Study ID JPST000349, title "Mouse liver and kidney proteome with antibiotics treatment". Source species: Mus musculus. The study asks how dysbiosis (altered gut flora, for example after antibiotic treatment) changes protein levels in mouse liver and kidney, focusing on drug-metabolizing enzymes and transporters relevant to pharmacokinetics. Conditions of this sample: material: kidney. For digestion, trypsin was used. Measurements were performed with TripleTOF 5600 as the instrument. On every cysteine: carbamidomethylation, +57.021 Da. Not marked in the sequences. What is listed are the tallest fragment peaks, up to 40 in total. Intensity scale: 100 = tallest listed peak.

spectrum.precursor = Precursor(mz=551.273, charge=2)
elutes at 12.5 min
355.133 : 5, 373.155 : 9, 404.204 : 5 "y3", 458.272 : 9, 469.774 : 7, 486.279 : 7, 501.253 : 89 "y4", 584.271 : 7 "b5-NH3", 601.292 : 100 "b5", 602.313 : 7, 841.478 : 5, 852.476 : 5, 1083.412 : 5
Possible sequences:
* RISEDPPCK	fairly confident, 90%
Monoisotopic mass: 1100.5284 Da | Matched intensity: 77% | Cleavages seen: 2 of 8